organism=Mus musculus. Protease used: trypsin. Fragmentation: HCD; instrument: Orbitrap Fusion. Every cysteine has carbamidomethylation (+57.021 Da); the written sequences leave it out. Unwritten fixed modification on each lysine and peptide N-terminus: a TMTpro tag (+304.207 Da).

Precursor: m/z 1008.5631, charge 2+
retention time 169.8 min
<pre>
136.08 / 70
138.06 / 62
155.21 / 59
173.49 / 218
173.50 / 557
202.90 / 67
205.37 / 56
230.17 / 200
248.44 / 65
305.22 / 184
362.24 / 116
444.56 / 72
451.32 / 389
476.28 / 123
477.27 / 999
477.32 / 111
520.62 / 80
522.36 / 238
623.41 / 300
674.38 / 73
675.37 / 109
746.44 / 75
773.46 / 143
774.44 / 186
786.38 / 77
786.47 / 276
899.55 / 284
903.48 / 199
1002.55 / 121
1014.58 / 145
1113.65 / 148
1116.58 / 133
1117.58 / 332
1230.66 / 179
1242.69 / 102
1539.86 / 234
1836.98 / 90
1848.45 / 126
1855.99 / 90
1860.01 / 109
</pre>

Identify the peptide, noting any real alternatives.
GN(deam)PTVEVDLYTAK, 99%

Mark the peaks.
136.08  Y immonium
305.22  cleaved tag
362.24  b1
451.32  y1
477.27  b2
522.36  y2
623.41  y3
675.37  b4
746.44  a5
774.44  b5
786.47  y4
899.55  y5
903.48  b6
1002.55  b7
1014.58  y6
1113.65  y7
1117.58  b8
1230.66  b9
1242.69  y8
1539.86  y11

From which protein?
Gamma-enolase (Eno2, P17183), residues 16 to 28 (other genes whose proteins hold it: 2).

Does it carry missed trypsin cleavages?
Missed sites: 0.

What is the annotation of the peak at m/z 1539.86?
The m/z 1539.86 peak is y11, meaning the last 11 residues (PTVEVDLYTAK), charge 1+.